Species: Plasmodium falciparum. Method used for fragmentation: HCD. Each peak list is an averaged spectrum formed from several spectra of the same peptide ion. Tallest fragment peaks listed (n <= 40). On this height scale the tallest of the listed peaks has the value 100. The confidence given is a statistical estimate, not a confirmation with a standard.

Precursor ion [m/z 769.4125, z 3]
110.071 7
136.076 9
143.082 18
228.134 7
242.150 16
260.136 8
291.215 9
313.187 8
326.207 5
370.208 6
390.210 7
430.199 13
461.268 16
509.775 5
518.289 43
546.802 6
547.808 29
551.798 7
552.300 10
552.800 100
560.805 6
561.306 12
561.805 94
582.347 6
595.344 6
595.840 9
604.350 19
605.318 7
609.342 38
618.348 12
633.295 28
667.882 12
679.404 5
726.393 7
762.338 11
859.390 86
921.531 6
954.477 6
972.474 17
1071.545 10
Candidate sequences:
#1 [+144.1021]-DK[+144.1021]FLENSIVLPENETNR, very strong
PTMs: an iTRAQ 4-plex tag on the N-terminus and an iTRAQ 4-plex tag on K2 | Molecular formula: C95[13C]6H164N26[15N]2O33 | Monoisotopic mass: 2305.2158 Da | From protein: Pre-mRNA-splicing factor RBM22 homolog (RBM22, Q8I4V2) | Order not fixed by the main ion series: K2-F3, L4-E5, N13-E14, T15-R17
Interpreted peaks: [(260.136, "b1"), (390.210, "y3"), (430.199, "y7^2"), (461.268, "b5^2"), (509.775, "b6-17^2"), (518.289, "b6^2"), (552.800, "b7-18^2"), (561.805, "b7^2"), (609.342, "b8-18^2"), (618.348, "b8^2"), (633.295, "y5"), (667.882, "b9^2"), (679.404, "b3"), (762.338, "y6"), (859.390, "y7"), (921.531, "b5"), (972.474, "y8"), (1071.545, "y9")]